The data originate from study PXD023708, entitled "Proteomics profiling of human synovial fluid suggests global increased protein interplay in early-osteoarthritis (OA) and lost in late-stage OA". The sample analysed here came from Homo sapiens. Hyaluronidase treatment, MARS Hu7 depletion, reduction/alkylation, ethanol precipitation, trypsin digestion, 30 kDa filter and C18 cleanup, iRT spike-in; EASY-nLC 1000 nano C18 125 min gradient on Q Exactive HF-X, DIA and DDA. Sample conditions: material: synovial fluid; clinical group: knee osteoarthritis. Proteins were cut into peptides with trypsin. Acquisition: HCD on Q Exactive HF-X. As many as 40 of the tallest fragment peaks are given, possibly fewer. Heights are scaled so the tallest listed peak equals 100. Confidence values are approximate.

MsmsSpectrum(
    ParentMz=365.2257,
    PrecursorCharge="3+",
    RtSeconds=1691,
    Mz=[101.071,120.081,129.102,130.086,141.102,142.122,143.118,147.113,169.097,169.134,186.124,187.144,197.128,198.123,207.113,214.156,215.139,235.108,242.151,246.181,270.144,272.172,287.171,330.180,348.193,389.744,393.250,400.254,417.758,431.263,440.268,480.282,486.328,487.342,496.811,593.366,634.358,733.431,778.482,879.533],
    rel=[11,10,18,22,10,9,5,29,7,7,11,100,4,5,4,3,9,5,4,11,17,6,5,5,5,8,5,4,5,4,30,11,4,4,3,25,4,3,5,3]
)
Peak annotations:
147.113: y1+
246.181: y2+
393.250: y3+
197.128: y3++
480.282: y4+
593.366: y5+
778.482: y6+
389.744: y6++
879.533: y7+
440.268: y7++
496.811: y8++
215.139: b2+
129.102: y1-H2O+
130.086: y1-NH3+
431.263: y7-H2O++
242.151: b4-H2O++
187.144: a2+
207.113: int. SF-CO
235.108: int. SF
287.171: int. TK[Carbamidomethyl]
330.180: int. LSF-H2O
348.193: int. LSF
400.254: int. ITK[Carbamidomethyl]
120.081: imm F
Putative IDs:
1) TITK[Carbamidomethyl]LSFVK (very likely)
Share of listed intensity explained: 75% | Backbone bonds with an ion: 8 of 8 | Protein match: Alpha-2-macroglobulin (A2M, P01023) | Organism: Homo sapiens | Order not shown by the fragments: none